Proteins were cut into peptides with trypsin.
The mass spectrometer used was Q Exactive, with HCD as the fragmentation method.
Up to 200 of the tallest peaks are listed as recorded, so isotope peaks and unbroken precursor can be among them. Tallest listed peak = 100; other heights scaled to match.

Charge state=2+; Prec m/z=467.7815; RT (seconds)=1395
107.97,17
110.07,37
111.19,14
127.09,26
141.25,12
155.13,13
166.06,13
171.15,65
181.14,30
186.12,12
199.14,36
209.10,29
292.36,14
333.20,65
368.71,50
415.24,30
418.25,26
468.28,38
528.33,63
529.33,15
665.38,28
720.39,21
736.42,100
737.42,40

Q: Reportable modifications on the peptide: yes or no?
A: Yes. Mods: a heavy SILAC label on R8.

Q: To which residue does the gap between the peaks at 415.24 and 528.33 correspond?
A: The spacing comes out at 113.09. That corresponds to leucine or isoleucine (L/I), residue mass 113.08.

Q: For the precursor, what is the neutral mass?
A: A neutral mass of 933.548 Da follows from (m/z − 1.00728) × 2.

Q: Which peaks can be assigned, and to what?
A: [(181.14, "y1"), (415.24, "y3"), (528.33, "y4"), (665.38, "y5"), (333.20, "y5++"), (736.42, "y6"), (368.71, "y6++"), (418.25, "y7++"), (199.14, "b2"), (171.15, "a2"), (209.10, "internal-AH"), (110.07, "H immonium"), (529.33, "y4 isotope")]

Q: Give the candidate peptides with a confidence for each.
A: VVAHLYAR[+6.0201]
Est. probability: 0.99

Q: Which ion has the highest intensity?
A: m/z: 736.42 | Ion: y6 | Description: the last 6 residues (AHLYAR), charge 1+

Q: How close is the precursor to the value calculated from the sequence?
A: m/z calculated: 467.7819. Resulting error: -0.8 ppm.

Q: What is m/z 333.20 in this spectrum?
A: Identity of m/z 333.20: y5++ - the last 5 residues (HLYAR), charge 2+.

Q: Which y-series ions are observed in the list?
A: y1, y3, y4, y5, y6 and y7.